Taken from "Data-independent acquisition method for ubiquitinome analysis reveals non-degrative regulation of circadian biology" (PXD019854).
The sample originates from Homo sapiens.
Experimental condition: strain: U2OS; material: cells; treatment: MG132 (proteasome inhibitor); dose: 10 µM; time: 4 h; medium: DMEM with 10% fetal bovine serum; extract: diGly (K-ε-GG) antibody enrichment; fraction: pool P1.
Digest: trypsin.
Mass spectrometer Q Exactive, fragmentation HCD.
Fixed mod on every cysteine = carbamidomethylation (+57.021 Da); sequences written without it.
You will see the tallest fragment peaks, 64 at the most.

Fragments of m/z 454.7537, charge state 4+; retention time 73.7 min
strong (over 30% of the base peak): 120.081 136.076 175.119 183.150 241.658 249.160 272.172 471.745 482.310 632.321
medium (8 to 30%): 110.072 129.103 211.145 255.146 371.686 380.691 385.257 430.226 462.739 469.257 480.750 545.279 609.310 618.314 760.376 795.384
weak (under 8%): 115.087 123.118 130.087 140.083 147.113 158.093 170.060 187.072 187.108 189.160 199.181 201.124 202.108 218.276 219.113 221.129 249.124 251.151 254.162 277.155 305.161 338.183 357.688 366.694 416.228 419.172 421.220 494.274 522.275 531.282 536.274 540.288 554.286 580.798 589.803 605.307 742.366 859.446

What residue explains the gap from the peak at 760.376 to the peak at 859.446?
The spacing of 99.070 matches valine (V), whose residue mass is 99.068.

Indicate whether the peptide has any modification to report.
No modification to report.

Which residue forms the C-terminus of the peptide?
That is arginine (R).

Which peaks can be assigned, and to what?
| m/z | ion |
|---|---|
| 110.072 | imm. H |
| 120.081 | imm. F |
| 158.093 | y1-NH3 |
| 175.119 | y1 |
| 183.150 | internal-PI-CO |
| 187.072 | b2 |
| 201.124 | internal-TV |
| 211.145 | internal-PI |
| 219.113 | internal-FA |
| 221.129 | internal-TF-CO |
| 241.658 | y4 2+ |
| 249.124 | internal-TF |
| 254.162 | y2-H2O |
| 255.146 | y2-NH3 |
| 272.172 | y2 |
| 338.183 | internal-VHT |
| 371.686 | b7-H2O 2+ |
| 380.691 | b7 2+ |
| 385.257 | y3 |
| 421.220 | b8-H2O 2+ |
| 430.226 | b8 2+ |
| 471.745 | b9-H2O 2+ |
| 480.750 | b9 2+ |
| 482.310 | y4 |
| 545.279 | b10-H2O 2+ |
| 554.286 | b10 2+ |
| 580.798 | b11-H2O 2+ |
| 589.803 | b11 2+ |
| 605.307 | b6-H2O |
| 609.310 | b12-H2O 2+ |
| 618.314 | b12 2+ |
| 742.366 | b7-H2O |
| 760.376 | b7 |
| 859.446 | b8 |

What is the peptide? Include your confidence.
EGVHTVHVTFAGVPIPR
Probability: 0.99